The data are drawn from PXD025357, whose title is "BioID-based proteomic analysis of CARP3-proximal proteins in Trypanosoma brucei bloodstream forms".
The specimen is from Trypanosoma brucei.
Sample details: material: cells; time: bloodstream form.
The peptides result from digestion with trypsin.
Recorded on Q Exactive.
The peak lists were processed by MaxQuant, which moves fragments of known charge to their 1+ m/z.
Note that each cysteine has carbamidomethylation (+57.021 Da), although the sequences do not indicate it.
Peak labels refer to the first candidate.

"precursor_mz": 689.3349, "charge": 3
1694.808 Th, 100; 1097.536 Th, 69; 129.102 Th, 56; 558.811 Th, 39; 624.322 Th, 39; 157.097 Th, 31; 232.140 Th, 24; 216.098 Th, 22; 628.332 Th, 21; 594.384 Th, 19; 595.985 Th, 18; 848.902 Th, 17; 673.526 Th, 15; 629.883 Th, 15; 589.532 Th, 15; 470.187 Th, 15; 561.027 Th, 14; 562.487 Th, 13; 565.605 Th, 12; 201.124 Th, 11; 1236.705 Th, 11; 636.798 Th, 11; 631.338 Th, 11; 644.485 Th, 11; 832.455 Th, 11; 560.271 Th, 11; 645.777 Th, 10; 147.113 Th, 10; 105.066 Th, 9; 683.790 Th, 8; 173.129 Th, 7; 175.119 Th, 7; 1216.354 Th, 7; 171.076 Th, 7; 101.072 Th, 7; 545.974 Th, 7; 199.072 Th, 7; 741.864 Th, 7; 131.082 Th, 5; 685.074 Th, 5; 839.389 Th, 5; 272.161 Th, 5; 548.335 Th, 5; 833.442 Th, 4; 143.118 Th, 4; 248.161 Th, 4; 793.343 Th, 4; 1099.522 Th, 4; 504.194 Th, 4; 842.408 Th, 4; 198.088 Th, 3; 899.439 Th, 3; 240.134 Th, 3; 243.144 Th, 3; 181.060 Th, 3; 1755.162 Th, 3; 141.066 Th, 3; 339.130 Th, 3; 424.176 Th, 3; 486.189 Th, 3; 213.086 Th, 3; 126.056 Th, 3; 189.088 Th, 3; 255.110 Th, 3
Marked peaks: y1 (175.119) | y2 (232.140) | y8 (842.408) | y9 (899.439) | y11 (1097.536) | y14++ (741.864) | y16 (1694.808) | b2 (157.097) | y16-NH3++ (839.389) | a2 (129.102) | internal-QPDE (470.187) | immonium Q (101.072)
Match: GVSQPDEQKPTGPQGNVDGR
Match confidence: strong, 90%
Modified residues: none | Molecular formula: C84H136N28O33 | Theoretical neutral mass: 2064.9825 Da | Cleavages seen: 8 of 19 | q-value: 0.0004 | Neutral mass: 2064.983 Da | Order not shown by the fragments: G1-V2, S3-Q4, P5-D6, E7-K9, P10-T11, P13-D18